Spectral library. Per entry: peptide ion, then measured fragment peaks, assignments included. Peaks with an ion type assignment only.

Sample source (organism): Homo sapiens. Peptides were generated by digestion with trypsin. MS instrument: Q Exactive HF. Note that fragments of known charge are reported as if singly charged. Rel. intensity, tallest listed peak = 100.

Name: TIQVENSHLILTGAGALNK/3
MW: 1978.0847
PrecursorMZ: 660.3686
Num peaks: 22
147.112 17 y(1)
186.087 6 int GAG
187.144 100 a(2)
197.129 4 b(2)-18
200.139 5 int QV-28
215.138 20 b(2)
225.098 5 int SH
228.134 7 int QV
242.151 5 int IQ
244.092 4 int EN
244.128 8 y(2)-17
261.156 12 y(2)
343.199 6 b(3)
374.243 4 y(3)
502.295 9 y(5)
630.351 10 y(7)
731.396 11 y(8)
794.428 5 b(16)-18^2+
844.482 21 y(9)
874.468 6 y(17)-17^2+
957.560 10 y(10)
1070.661 5 y(11)
How sure: 0.99